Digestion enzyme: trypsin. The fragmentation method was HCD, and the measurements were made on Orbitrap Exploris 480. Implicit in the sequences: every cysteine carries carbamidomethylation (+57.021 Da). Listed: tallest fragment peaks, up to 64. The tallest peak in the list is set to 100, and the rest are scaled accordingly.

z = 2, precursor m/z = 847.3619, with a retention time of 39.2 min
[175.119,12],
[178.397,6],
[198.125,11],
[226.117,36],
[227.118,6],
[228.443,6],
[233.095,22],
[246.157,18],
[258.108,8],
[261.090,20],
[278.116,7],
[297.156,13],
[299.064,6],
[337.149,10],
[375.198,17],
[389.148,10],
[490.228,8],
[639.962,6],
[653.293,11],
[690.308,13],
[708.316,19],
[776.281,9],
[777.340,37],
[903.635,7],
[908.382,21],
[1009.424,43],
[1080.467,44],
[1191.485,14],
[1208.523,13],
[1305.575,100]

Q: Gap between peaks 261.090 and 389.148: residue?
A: Between the peaks lies a gap of 128.058, matching glutamine (Q), for which the residue mass is 128.059.

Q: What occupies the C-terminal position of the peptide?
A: R = arginine.

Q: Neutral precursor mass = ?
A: The value is 1692.709 Da, the product of (m/z − 1.00728) and 2.

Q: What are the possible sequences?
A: MEQPQATMSAEDEAR
Estimated confidence: 99%
Next best: none found

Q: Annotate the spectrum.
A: 175.119 [y1], 198.125 [internal QP-CO], 226.117 [internal QP], 233.095 [a2], 246.157 [y2], 258.108 [internal EQ], 261.090 [b2], 297.156 [internal PQA], 375.198 [y3], 389.148 [b3], 490.228 [y4], 653.293 [y12++], 690.308 [y6], 708.316 [y13-H2O++], 777.340 [y7], 908.382 [y8], 1009.424 [y9], 1080.467 [y10], 1191.485 [y11-NH3], 1208.523 [y11], 1305.575 [y12]

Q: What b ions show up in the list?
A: b2 and b3.

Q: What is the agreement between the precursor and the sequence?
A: Error in ppm: +0.5 (calculated m/z 847.3614).

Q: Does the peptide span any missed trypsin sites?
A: There are none.

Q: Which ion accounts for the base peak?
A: Ion: y12. m/z: 1305.575. Corresponds to the last 12 residues (PQATMSAEDEAR), charge 1+.